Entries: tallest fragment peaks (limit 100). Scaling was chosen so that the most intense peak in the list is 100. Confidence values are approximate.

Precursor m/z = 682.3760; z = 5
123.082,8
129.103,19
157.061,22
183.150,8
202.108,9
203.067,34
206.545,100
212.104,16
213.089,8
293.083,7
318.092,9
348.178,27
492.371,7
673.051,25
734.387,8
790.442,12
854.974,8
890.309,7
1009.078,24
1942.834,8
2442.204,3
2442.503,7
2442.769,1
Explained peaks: y_14++ at 790.442, y_18++ at 1009.078, y_18+++ at 673.051, b_2 at 203.067, b_3 at 318.092, y_1-H2O at 129.103
Assignment: SDDPDVKPVNPNIPIVKLAEGQRLVFNAYAK
Estimated probability: 60%
Neutral mass: 3406.844 Da

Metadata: The sample was sourced from Pyrococcus furiosus. Structure-function study of archaeal RNA polymerase and Spt4/5 in Pyrococcus furiosus. Affinity purification-mass spectrometry compared His-tagged RNA polymerase (rpoD-tagged strain) pulldowns with a His-tag-only control strain to identify interacting proteins, four replicates each. Sample details: material: His-tag affinity eluate from cell lysate; genotype: His-tagged rpoD (RNA polymerase subunit D); treatment: pulldown bait: His-tagged RNA polymerase; time: 12 hours growth; medium: half-strength SME with yeast extract, peptone, pyruvate; setting: 95 °C, anaerobic. Protease used: trypsin. Source instrument: Q Exactive HF.